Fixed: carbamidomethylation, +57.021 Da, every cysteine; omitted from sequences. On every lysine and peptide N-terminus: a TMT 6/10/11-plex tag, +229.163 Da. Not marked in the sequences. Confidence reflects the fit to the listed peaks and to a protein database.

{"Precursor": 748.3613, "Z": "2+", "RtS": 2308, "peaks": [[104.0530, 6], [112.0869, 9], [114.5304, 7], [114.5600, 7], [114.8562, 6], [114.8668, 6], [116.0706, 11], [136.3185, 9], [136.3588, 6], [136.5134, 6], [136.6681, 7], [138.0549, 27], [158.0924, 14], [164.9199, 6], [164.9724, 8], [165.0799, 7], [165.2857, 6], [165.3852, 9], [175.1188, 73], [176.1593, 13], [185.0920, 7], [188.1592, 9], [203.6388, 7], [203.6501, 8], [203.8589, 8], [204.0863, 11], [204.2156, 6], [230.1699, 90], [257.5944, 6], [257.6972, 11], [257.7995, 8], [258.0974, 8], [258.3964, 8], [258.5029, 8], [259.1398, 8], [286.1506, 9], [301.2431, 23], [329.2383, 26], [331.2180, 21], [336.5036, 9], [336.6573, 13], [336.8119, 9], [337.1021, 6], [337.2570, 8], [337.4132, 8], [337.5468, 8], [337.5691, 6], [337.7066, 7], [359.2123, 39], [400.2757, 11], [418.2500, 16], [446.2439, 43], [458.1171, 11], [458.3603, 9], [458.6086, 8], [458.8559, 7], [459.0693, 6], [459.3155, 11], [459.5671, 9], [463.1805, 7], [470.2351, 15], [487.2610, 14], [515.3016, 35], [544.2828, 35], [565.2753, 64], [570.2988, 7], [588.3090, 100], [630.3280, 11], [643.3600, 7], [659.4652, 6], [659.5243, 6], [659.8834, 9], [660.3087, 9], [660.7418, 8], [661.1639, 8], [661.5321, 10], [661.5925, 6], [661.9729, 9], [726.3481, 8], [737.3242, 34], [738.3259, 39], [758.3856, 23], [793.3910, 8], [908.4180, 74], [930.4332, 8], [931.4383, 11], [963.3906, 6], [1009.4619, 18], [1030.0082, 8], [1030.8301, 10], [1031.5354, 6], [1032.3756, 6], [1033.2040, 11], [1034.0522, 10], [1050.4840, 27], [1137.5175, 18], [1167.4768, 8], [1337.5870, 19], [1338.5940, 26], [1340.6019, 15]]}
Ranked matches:
1) ESPSYDTPSQR (prob. 99%)
Mods: only the fixed ones | Molecular formula: C60[13C]4H99N16[15N]O24 | Explained intensity: 42% | Species: Mus musculus
Matched peaks:
175.1188 → y1 +R
487.2610 → y4 +PSQ
588.3090 → y5 +T
1050.4840 → y9
1137.5175 → y10 +S
359.2123 → b1 +E
446.2439 → b2 +S
630.3280 → b4 +PS
793.3910 → b5 +Y
908.4180 → b6 +D
1009.4619 → b7 +T
158.0924 → y1-NH3
286.1506 → y2-NH3
470.2351 → y4-NH3
570.2988 → y5-H2O
331.2180 → a1
418.2500 → a2
515.3016 → a3
463.1805 → int(PSYD)
112.0869 → immonium R-NH3
230.1699 → cleaved tag

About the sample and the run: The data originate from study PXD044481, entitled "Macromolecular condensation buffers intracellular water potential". This one is from Mus musculus. Sample conditions: material: primary lung fibroblasts; tmt channels: control, hypoosmotic, hyperosmotic, low temperature, high temperature (duplicates) mixed in one run. The sample was digested using trypsin. Acquisition details: instrument Q Exactive, fragmentation HCD.